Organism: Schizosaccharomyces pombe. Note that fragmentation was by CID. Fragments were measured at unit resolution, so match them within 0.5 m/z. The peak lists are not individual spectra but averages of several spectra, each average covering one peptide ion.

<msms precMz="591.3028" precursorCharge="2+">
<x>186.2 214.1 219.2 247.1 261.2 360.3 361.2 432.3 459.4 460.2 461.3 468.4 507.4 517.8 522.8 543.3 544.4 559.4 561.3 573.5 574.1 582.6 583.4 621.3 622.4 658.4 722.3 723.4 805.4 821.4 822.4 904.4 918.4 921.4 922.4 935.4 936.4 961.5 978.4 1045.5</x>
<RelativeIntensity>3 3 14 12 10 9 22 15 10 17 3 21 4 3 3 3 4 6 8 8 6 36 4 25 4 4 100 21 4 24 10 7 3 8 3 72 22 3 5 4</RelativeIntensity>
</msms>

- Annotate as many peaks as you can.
  261.2,y3 +GGK
360.3,y4 +V
621.3,y6 +NM(+15.99)
722.3,y7 +T
821.4,y8 +V
935.4,y9 +N
468.4,y9 2+
517.8,y10 2+ +V
247.1,b2 +FV
361.2,b3 +N
460.2,b4 +V
561.3,b5 +T
822.4,b7 +NM(+15.99)
921.4,b8 +V
978.4,b9 +G
186.2,y2-H2O
918.4,y9-NH3
459.4,y9-H2O 2+
543.3,b5-H2O
544.4,b5-NH3
658.4,b6-NH3
805.4,b7-NH3
904.4,b8-NH3
961.5,b9-NH3
219.2,a2
432.3,a4
582.6,precursor-H2O 2+
461.3,b4 M+1
622.4,y6 M+1
723.4,y7 M+1
922.4,b8 M+1
936.4,y9 M+1

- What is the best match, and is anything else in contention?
  FVNVTNM(+15.99)VGGK
Estimated confidence: 0.99